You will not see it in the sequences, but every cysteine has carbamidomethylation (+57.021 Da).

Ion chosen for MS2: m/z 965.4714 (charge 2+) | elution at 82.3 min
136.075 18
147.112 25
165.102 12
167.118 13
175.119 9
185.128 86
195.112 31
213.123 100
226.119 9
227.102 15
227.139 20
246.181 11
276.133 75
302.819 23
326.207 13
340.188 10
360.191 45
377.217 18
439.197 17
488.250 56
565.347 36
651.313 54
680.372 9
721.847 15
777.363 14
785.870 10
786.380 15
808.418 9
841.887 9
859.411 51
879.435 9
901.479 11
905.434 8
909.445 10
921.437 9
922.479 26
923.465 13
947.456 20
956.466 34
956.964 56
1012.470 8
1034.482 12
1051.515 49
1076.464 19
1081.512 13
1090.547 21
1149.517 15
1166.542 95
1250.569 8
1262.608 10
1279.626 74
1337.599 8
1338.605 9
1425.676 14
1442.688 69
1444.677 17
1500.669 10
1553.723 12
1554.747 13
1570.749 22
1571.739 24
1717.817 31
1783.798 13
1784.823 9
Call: (ac)-AVFQYIDENQDRYVK (high, 90%)
Mods: acetylation on the N-terminus; Chemical formula: C87H128N22O28; Calculated monoisotopic mass: 1928.9268 Da; Precursor error: +0.7 ppm; Intensity explained: 72%; Bonds covered: 11 of 14; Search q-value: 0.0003
Fragment ions:
| m/z | ion |
|---|---|
| 213.12 | b2 |
| 1166.54 | y9 |
| 185.13 | a2 |
| 276.13 | internal FQ |
| 1279.63 | y10 |
| 1442.69 | y11 |
| 488.25 | b4 |
| 956.96 | precursor-NH3++ |
| 651.31 | b5 |
| 859.41 | y13++ |
| 1051.52 | y8 |
| 360.19 | b3 |
| 565.35 | y4 |
| 956.47 | precursor-H2O++ |
| 1717.82 | y13 |
| 195.11 | b2-H2O |
| 922.48 | y7 |
| 147.11 | y1 |
| 1570.75 | y12 |
| 136.08 | imm(Y) |
| 439.20 | internal FQY |
| 1149.52 | y9-NH3 |
| 721.85 | y11++ |
| 777.36 | y12-NH3++ |
| 1553.72 | y12-NH3 |
| 1034.48 | y8-NH3 |
| 246.18 | y2 |
| 1262.61 | y10-NH3 |
| 680.37 | y5 |
| 1250.57 | b10 |

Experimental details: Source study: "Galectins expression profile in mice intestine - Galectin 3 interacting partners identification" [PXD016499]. The analysed material came from Mus musculus. Conditions of this sample: strain: C57BL/6; material: jejunum enterocytes. Enzyme: trypsin. How were the ions fragmented? By HCD.